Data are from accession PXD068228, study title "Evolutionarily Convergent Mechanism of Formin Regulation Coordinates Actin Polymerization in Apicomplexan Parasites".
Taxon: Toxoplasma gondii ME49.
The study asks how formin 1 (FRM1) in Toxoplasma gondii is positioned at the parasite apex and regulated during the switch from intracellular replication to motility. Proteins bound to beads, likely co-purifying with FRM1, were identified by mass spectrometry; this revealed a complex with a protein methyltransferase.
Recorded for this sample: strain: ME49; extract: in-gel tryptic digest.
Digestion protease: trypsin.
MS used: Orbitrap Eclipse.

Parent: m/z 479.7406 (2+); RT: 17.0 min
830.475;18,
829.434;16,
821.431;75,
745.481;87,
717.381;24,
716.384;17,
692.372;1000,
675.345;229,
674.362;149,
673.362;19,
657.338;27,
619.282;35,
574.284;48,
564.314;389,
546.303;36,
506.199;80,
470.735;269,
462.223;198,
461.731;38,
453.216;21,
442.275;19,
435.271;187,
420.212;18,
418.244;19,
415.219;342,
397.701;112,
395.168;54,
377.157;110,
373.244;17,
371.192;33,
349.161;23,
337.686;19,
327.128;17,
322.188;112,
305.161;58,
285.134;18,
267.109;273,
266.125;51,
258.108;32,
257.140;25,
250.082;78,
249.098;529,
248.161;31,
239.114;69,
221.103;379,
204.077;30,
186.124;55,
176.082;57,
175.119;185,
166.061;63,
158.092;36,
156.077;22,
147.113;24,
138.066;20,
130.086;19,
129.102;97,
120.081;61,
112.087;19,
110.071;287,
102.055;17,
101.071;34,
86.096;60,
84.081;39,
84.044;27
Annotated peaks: 692.372 y5, 249.098 b2-H2O, 564.314 y4, 415.219 y6++, 110.071 immonium H, 267.109 b2, 470.735 precursor-H2O++, 675.345 y5-NH3, 435.271 y3, 175.119 y1, 674.362 y5-H2O, 322.188 y2, 377.157 b3-H2O, 506.199 b4-H2O, 239.114 a2, 120.081 immonium F, 86.096 immonium L/I, 305.161 y2-NH3, 395.168 b3, 266.125 int. HQ, 158.092 y1-NH3, 546.303 y4-H2O, 619.282 b5-H2O, 101.071 immonium Q, 371.192 int. QEL, 258.108 int. QE, 84.044 immonium E-H2O, 112.087 immonium R-NH3, 418.244 y3-NH3, 337.686 y5-H2O++, 102.055 a1, 829.434 y6
Peptide matches: {"EHQELFR": "99%"}
Mods: none
Calculated monoisotopic mass: 957.4668 Da
Error: -0.2 ppm
Neutral mass: 957.467 Da